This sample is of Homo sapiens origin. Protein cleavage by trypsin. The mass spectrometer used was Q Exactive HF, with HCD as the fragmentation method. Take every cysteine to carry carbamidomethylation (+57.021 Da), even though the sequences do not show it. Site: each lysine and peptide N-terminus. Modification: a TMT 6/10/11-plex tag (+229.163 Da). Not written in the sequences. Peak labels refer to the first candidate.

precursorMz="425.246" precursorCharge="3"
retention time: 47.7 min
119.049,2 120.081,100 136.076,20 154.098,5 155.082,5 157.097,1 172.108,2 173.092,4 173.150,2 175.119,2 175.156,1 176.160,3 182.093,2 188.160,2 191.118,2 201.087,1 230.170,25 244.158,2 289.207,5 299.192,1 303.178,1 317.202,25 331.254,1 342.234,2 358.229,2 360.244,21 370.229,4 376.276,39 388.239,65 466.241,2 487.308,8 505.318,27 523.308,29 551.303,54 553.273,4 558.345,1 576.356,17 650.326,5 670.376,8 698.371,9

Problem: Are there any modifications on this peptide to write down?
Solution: No, nothing to report.

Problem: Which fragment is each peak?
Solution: 376.276 -> y1 +K, 505.318 -> y2 +E, 576.356 -> y3 +A, 317.202 -> b1 +S, 388.239 -> b2 +A, 551.303 -> b3 +Y, 698.371 -> b4 +F, 487.308 -> y2-18, 244.158 -> y2-18^2, 558.345 -> y3-18, 370.229 -> b2-18, 289.207 -> a1, 360.244 -> a2, 523.308 -> a3, 670.376 -> a4, 173.092 -> internal AE-28, 201.087 -> internal AE, 120.081 -> imm(F), 136.076 -> imm(Y), 230.170 -> cleaved tag

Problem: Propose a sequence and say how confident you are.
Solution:
* SAYFAEK (prob. 99%)